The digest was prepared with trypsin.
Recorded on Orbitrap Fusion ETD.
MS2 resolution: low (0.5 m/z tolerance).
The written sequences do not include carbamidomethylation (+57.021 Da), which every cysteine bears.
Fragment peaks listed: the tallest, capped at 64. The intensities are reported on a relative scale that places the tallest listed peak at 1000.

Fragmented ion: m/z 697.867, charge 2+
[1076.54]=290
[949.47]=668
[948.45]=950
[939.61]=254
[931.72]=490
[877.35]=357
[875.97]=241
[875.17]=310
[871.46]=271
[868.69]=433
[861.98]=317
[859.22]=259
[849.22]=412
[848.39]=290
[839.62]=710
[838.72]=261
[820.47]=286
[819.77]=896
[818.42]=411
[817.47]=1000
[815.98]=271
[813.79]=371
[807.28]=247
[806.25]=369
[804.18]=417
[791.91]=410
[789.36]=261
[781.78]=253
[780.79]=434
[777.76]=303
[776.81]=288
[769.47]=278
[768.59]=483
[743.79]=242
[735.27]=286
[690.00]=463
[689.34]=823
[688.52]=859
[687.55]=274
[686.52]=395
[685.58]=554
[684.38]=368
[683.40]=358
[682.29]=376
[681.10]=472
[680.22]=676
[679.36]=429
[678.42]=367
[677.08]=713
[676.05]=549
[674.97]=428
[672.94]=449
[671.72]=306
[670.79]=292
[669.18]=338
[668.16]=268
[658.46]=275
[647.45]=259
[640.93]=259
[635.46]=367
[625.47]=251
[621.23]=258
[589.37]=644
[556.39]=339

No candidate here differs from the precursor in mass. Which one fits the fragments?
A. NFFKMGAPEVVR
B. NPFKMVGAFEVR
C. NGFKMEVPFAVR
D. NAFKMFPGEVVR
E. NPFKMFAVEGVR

Chosen: C (NGFKMEVPFAVR).

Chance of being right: 0.99
Explained peaks: 589.37: y5+; 688.52: y6+; 817.47: y7+; 948.45: y8+; 1076.54: y9+; 640.93: y11++; 789.36: b7-NH3+; 818.42: y7+ M+1; 949.47: y8+ M+1